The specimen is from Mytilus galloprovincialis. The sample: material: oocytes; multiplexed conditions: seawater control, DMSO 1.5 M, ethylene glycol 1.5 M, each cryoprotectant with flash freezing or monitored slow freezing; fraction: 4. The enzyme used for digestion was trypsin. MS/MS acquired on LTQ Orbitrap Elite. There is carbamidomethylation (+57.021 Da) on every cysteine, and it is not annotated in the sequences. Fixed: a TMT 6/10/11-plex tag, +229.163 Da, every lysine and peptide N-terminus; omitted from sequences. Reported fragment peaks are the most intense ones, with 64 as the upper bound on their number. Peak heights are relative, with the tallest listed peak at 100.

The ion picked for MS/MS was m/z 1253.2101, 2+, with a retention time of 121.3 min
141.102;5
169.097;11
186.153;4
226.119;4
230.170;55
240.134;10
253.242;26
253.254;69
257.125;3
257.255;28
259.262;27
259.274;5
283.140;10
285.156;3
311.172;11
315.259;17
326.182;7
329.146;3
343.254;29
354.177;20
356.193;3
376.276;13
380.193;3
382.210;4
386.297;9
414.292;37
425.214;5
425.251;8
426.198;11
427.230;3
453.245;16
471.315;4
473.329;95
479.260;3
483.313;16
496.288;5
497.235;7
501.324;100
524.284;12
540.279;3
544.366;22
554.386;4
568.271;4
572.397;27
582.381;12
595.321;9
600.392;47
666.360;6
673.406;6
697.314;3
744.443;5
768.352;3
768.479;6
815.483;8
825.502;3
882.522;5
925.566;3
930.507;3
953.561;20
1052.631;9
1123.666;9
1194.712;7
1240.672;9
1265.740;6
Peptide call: LASVPAGGAVAAAPAAADAAEAPK (confidence 0.99)
Mods: only the fixed ones; Elemental formula: C105[13C]8H187N27[15N]2O34; Share of listed intensity explained: 74%; Bond coverage: 19 of 23; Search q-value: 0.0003; Protein's organism: Mytilus galloprovincialis; Measured neutral mass: 2504.406 Da
Matched peaks: 141.102 [int PA-CO], 169.097 [int PA], 226.119 [int PAG], 230.170 [tag ion], 240.134 [int AAP], 257.125 [int AGGA], 283.140 [int PAGG], 285.156 [int GGAV], 311.172 [int AAAP], 315.259 [a(1)], 329.146 [int AAAD], 343.254 [b(1)], 354.177 [int PAGGA], 376.276 [y(1)], 386.297 [a(2)], 414.292 [b(2)], 426.198 [int PAAAD], 453.245 [int PAGGAV], 473.329 [y(2)], 483.313 [b(3)-H2O], 497.235 [int PAAADA], 501.324 [b(3)], 544.366 [y(3)], 572.397 [a(4)], 582.381 [b(4)-H2O], 600.392 [b(4)], 673.406 [y(4)], 744.443 [y(5)], 768.479 [b(6)], 815.483 [y(6)], 825.502 [b(7)], 882.522 [b(8)], 925.566 [a(9)], 930.507 [y(7)], 953.561 [b(9)], 1052.631 [b(10)], 1123.666 [b(11)], 1194.712 [b(12)], 1240.672 [y(11)], 1265.740 [b(13)]